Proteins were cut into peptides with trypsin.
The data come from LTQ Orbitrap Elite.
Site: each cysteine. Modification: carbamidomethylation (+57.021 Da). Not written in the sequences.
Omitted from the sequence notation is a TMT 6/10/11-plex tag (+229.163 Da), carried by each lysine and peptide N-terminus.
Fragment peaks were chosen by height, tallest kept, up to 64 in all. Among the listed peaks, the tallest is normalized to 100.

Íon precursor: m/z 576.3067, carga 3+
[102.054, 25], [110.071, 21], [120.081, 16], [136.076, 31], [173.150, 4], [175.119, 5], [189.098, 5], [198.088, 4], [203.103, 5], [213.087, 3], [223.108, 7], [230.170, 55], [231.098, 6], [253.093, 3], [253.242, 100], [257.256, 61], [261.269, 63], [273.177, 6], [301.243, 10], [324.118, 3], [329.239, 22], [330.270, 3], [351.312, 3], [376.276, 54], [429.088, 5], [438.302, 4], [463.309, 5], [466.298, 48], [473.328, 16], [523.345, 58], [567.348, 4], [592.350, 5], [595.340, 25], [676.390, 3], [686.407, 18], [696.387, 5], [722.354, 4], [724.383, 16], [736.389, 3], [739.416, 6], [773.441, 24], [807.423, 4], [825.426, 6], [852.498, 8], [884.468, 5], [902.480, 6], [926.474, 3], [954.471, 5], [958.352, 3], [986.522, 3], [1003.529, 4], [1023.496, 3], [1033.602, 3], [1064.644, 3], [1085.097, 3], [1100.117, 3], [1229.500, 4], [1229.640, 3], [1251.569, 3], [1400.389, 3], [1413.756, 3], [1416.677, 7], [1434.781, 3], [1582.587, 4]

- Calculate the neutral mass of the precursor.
  Taking the proton mass 1.00728 off the m/z and then multiplying by 3 gives 1725.898 Da.

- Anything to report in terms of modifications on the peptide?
  No, nothing to report.

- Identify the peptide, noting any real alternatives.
  VHEETESYFK 99%

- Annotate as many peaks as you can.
  102.054 is E immonium, 110.071 is H immonium, 120.081 is F immonium, 136.076 is Y immonium, 203.103 is int. ET-28, 213.087 is int. ET-18, 230.170 is tag ion, 231.098 is int. ET, 301.243 is a1, 329.239 is b1, 376.276 is y1, 438.302 is a2, 466.298 is b2, 523.345 is y2, 567.348 is a3, 595.340 is b3, 686.407 is y3, 696.387 is a4, 724.383 is b4, 773.441 is y4, 807.423 is b5-18, 825.426 is b5, 884.468 is y5-18, 902.480 is y5, 926.474 is a6, 954.471 is b6, 1003.529 is y6, 1023.496 is b7-18